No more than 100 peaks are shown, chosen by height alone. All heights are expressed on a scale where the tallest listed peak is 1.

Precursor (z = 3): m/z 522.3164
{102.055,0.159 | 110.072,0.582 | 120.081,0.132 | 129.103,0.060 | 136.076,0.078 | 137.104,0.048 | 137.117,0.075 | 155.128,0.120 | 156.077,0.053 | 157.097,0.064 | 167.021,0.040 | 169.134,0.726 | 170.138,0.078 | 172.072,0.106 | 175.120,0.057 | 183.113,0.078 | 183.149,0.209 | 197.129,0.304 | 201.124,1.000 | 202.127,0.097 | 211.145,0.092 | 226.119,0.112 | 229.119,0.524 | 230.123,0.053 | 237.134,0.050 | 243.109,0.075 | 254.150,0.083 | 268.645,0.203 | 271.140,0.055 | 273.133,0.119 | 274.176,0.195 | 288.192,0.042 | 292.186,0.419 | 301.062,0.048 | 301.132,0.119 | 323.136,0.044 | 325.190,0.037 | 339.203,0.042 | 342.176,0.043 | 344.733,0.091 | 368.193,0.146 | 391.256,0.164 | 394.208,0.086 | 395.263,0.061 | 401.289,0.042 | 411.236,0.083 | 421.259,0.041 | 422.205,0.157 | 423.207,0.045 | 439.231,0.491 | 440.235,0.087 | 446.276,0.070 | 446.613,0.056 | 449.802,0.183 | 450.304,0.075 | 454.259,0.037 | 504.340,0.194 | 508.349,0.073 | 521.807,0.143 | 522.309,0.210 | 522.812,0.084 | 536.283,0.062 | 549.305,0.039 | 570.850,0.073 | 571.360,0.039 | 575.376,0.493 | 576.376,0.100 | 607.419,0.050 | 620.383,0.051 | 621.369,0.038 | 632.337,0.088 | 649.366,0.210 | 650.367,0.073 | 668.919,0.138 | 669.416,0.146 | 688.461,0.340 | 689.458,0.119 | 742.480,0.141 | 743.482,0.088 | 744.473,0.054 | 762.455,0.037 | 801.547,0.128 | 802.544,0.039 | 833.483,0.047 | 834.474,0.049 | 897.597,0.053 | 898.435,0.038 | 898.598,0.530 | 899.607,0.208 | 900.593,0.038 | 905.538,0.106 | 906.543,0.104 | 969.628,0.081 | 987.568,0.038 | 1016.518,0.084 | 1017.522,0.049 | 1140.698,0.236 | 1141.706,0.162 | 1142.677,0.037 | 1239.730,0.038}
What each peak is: 102.055 [E immonium], 110.072 [H immonium], 129.103 [int(VG-CO)], 137.117 [y1-H2O], 155.128 [y1], 157.097 [int(VG)], 169.134 [int(PV-CO)], 170.138 [int(PV-CO) isotope], 172.072 [int(GN)], 183.149 [int(PL-CO)], 197.129 [int(PV)], 201.124 [a2], 202.127 [a2 isotope], 211.145 [int(PL)], 229.119 [b2], 230.123 [b2 isotope], 237.134 [int(VH)], 243.109 [int(GNA)], 254.150 [int(PVG)], 271.140 [int(VGN)], 274.176 [y2-H2O], 288.192 [y5^2], 292.186 [y2], 342.176 [int(VGNA)], 344.733 [y6^2], 368.193 [int(PVGN)], 391.256 [y3], 395.263 [int(APLL)], 421.259 [int(ALVH)], 439.231 [int(PVGNA)], 440.235 [int(PVGNA) isotope], 446.276 [y13^3], 446.613 [y13^3 isotope], 449.802 [y8^2], 450.304 [y8^2 isotope], 504.340 [y4], 508.349 [int(PLLAL)], 536.283 [int(PVGNAP)], 570.850 [y11^2], 575.376 [y5], 576.376 [y5 isotope], 607.419 [int(PLLALV)], 620.383 [y12^2], 668.919 [y13^2], 669.416 [y13^2 isotope], 688.461 [y6], 801.547 [y7], 802.544 [y7 isotope], 898.598 [y8], 899.607 [y8 isotope], 969.628 [y9], 1140.698 [y11], 1141.706 [y11 isotope]
Top candidate: VEPVGNAPLLALVHK(+8) [very high]
Modifications: a heavy SILAC label on K15 | Calculated mass: 1563.9228 Da | Matched intensity: 73% | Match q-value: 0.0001 | Protein: E3 ubiquitin-protein ligase TRIP12 (TRIP12, Q14669) | Protein positions: 1207-1221 | Species: Homo sapiens

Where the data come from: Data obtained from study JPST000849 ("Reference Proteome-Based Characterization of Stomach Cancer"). The sample under study is from Homo sapiens. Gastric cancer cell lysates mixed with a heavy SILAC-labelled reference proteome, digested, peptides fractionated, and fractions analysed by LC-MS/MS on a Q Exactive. Sample details: strain: SNU-1; material: cells; health: stomach cancer; fraction: fraction 7. Enzyme used for proteolysis: trypsin. Instrument = Q Exactive; fragmentation = HCD.